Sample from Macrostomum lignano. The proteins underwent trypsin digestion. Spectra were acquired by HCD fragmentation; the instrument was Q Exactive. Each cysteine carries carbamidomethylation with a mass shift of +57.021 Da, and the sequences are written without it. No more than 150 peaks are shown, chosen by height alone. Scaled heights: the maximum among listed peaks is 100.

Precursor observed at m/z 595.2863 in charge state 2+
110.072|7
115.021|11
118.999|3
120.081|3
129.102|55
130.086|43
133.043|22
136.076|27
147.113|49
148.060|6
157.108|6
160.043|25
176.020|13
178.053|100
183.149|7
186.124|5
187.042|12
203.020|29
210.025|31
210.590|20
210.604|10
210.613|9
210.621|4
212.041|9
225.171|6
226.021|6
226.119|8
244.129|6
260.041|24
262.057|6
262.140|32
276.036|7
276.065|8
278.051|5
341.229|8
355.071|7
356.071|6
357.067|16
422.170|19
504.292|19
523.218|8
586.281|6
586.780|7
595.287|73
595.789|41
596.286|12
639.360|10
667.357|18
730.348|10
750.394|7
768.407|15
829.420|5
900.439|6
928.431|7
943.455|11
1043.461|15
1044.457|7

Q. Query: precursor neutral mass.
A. 1188.558 Da, from (m/z − 1.00728) × 2.

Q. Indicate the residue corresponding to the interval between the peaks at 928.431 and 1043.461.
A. The spacing comes out at 115.030. That corresponds to aspartate (D), residue mass 115.027.

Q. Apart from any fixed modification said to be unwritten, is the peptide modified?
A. No.

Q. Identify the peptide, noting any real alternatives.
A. RIAYYTCDK
Probability correct: 99%

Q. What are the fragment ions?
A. y1-18 129.10, y1-17 130.09, C(cam) immonium 133.04, Y immonium 136.08, y1 147.11, y2-18 244.13, y2 262.14, b3 341.23, y3 422.17, b4 504.29, y4 523.22, parent-18^2+ 586.28, parent-17^2+ 586.78, parent^2+ 595.29, parent^2+ M+1 595.79, parent^2+ M+2 596.29, a5 639.36, b5 667.36, b6-18 750.39, b6 768.41, a7 900.44, b7 928.43, b8 1043.46, b8 M+1 1044.46